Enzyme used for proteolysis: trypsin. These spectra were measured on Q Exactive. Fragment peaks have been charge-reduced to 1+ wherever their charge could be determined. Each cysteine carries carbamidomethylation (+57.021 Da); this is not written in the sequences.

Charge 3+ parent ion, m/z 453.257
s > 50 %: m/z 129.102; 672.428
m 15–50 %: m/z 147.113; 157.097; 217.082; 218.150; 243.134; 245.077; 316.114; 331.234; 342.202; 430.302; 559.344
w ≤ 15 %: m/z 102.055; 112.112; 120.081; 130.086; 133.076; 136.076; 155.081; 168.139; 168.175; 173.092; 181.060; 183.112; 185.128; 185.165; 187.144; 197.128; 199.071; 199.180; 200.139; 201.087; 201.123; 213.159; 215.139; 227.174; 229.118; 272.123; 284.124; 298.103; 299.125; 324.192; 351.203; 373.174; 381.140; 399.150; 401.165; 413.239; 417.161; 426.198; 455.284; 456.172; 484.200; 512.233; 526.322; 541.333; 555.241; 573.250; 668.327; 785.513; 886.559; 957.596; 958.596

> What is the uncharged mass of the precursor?
The expression (m/z − 1.00728) × 3 evaluates to 1356.749 Da.

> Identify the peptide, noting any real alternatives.
1) GVDEATIIEVLAK - 0.99

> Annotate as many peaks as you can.
y1 (147.113), y2 (218.150), y3 (331.234), y4 (430.302), y5 (559.344), y6 (672.428), y7 (785.513), y8 (886.559), y9 (957.596), b2 (157.097), b3 (272.123), b4 (401.165), b6 (573.250), y1-NH3 (130.086), y2-H2O (200.139), y2-NH3 (201.123), y5-H2O (541.333), b6-H2O (555.241), b7-H2O (668.327), a2 (129.102), a4 (373.174), internal AT-H2O (155.081), internal AT (173.092), internal LA (185.128), internal VL-CO (185.165), internal TI-CO (187.144), internal TI-H2O (197.128), internal II-CO (199.180), internal EA (201.087), internal VL (213.159), internal TI (215.139), internal DE-CO (217.082), internal II (227.174), internal EV (229.118), internal IE (243.134), internal DE (245.077), internal DEA-H2O (298.103), internal DEA (316.114), internal IEV-H2O (324.192), internal IEV (342.202), internal EVLA (413.239), internal DEAT (417.161), internal IIEV (455.284), immonium E (102.055), y9 iso1 (958.596)

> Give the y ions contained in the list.
y1, y2, y3, y4, y5, y6, y7, y8 and y9.